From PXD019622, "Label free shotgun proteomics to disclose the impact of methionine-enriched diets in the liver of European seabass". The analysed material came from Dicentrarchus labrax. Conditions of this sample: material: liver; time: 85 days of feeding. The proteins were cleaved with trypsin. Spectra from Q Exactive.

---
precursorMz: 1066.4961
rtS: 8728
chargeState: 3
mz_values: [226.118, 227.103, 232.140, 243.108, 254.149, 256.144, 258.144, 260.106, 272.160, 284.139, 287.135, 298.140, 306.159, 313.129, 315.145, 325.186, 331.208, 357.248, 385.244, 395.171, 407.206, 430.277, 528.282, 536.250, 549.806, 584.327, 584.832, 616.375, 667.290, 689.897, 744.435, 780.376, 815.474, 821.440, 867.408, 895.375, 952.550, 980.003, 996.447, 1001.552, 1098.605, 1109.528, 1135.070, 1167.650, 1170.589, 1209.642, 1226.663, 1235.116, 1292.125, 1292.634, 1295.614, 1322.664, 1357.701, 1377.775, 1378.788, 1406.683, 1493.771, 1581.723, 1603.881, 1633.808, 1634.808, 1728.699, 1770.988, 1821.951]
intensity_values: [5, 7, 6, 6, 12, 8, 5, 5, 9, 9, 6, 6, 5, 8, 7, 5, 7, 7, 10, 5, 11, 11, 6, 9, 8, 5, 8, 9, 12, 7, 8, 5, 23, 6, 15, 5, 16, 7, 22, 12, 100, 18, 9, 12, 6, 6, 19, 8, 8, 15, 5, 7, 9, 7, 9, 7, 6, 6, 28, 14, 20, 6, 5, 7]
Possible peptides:
  GSWQNGFFDHGSFMEIMQPWAQSVVVGR | very likely, 90%
Modifications: none | Matched intensity: 35% | Source protein: acetyl-CoA carboxylase (acaca, A0A8C4HG19) | Position in protein: 2030-2057 | Measured neutral mass: 3196.466 Da | Order not fixed by the main ion series: G1-I16, S23-V24, G27-R28
Assigned peaks:
| m/z | ion |
|---|---|
| 1098.605 | y10 |
| 815.474 | y8 |
| 1226.663 | y11 |
| 1001.552 | y9 |
| 430.277 | y4 |
| 385.244 | SVVV internal |
| 616.375 | y6 |
| 1357.701 | y12 |
| 744.435 | y7 |
| 313.129 | b3-H2O |
| 549.806 | y10(2+) |
| 331.208 | y3 |
| 232.140 | y2 |
| 287.135 | AQS internal |
| 1209.642 | y11-NH3 |